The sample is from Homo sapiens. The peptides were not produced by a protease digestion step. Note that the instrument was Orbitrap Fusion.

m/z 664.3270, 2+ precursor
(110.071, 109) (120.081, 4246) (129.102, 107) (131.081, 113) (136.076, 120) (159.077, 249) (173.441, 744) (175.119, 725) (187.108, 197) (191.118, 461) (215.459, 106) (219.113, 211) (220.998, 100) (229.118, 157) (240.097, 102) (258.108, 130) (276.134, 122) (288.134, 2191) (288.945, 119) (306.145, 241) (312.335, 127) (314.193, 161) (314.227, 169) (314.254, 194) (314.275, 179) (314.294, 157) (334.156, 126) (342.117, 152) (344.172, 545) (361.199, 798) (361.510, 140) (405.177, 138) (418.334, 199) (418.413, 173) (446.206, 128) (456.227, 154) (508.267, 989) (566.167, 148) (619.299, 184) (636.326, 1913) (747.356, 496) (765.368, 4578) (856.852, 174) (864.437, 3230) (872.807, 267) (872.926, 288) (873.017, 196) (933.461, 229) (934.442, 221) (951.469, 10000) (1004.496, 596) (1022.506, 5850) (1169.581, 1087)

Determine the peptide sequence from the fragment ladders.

With a charge of 2+, the precursor at m/z 664.3270 amounts to 1326.639 Da as a neutral molecule.

In the y series, reading runs from the C-terminus and begins at water plus a proton (19.018):
y1 175.119: +156.101 = R
y2 361.199: +186.080 = W
y3 508.267: +147.068 = F
y4 636.326: +128.059 = Q
y5 765.368: +129.042 = E
y6 864.437: +99.069 = V
y7 951.469: +87.032 = S
y8 1022.506: +71.037 = A
y9 1169.581: +147.075 = F
From the last y ion up to MH+: 158.07 = a gap consistent with A + S, or G + T

b series, read from the N-terminus, beginning at a proton (1.007):
b2 159.077: +158.070 = a gap consistent with A + S, or G + T
b3 306.145: +147.068 = F

Together the steps give [158.070]FASVEQFWR, with each open stretch written as its mass.

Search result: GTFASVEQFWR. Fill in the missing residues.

- GT: calculated 158.069, observed 158.070
Calculated mass 1326.636 Da; observed 1326.639 Da.

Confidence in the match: 99%
Interpreted peaks:
120.081 immonium F
131.081 a2
159.077 b2
175.119 y1
187.108 SV internal
191.118 FA-CO internal
219.113 FA internal
229.118 VE internal
240.097 EQ-H2O internal
258.108 EQ internal
276.134 QF internal
288.134 b3-H2O
306.145 b3
334.156 FW internal
344.172 y2-NH3
361.199 y2
405.177 EQF internal
446.206 b5-H2O
508.267 y3
619.299 y4-NH3
636.326 y4
747.356 y5-H2O
765.368 y5
864.437 y6
933.461 y7-H2O
934.442 y7-NH3
951.469 y7
1004.496 y8-H2O
1022.506 y8
1169.581 y9